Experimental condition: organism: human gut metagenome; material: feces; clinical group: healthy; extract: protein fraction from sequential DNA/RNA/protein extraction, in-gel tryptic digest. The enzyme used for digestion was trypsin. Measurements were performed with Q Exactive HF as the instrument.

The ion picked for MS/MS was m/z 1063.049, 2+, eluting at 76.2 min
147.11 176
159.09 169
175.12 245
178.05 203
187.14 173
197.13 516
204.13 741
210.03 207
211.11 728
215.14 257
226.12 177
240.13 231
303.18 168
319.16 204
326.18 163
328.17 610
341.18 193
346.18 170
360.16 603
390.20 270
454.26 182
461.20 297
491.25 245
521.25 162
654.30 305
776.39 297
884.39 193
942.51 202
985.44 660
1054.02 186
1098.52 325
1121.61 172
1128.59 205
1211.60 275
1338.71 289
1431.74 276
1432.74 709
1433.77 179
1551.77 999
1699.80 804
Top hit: ITMLDPDKLITTEYTADGK
Confidence in the match: 90%
Modifications: none | Explained intensity: 58% | Backbone bonds with an ion: 13 of 18 | Precursor neutral mass: 2124.083 Da | Order taken from the database: I1-T2, L4-D5, P6-K8, T12-E13
Matched peaks:
147.11 y(1)
187.14 a(2)
197.13 b(2)-H2O
204.13 y(2)
215.14 b(2)
319.16 y(3)
328.17 b(3)-H2O
346.18 b(3)
360.16 internal-MLD
390.20 y(4)
454.26 internal-PDKL
461.20 internal-TMLD
491.25 y(5)
654.30 y(6)
776.39 y(14)^2
884.39 y(8)
985.44 y(9)
1054.02 prec-H2O^2
1098.52 y(10)
1211.60 y(11)
1551.77 y(14)